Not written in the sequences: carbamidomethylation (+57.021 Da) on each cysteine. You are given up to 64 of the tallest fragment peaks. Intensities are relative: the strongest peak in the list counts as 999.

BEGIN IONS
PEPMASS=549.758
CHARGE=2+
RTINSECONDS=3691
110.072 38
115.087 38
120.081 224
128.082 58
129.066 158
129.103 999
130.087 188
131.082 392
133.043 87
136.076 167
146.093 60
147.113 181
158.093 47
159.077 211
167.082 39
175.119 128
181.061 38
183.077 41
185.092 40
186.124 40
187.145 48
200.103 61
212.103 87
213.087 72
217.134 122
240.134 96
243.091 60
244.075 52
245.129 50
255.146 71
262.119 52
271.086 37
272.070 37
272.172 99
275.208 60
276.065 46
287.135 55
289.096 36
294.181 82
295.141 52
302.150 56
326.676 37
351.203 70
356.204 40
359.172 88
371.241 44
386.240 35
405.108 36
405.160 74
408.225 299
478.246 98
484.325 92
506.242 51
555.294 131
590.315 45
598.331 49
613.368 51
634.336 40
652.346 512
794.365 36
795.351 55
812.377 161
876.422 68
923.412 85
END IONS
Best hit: SAQCPFGGFK
Confidence: firm
Other candidates: n/a
PTMs: only the fixed ones; Calculated mass: 1097.4964 Da; Explained intensity: 65%; Cleavages seen: 9 of 9; Measured neutral mass: 1097.501 Da; Specificity: one end was not made by the enzyme; Order not shown by the fragments: none
Fragment assignments:
147.113 y1+
294.181 y2+
351.203 y3+
408.225 y4+
555.294 y5+
652.346 y6+
326.676 y6++
812.377 y7+
506.242 y9++
159.077 b2+
287.135 b3+
129.103 y1-H2O+
130.087 y1-NH3+
795.351 y7-NH3+
923.412 y8-NH3+
131.082 a2+
200.103 internal AQ
217.134 internal PF-CO
245.129 internal PF
262.119 internal FGG
289.096 internal QC
302.150 internal PFG
359.172 internal PFGG
405.160 internal CPF
120.081 F immonium
133.043 C(cam) immonium

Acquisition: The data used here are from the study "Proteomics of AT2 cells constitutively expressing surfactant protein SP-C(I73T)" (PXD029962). Sample origin: Mus musculus. Conditions of this sample: strain: C57BL/6J; material: isolated lung alveolar type 2 cells; genotype: wild type (WT/CreERT). Protease for the digest: trypsin. Mass spectrometer: Q Exactive HF. Fragmentation method: HCD.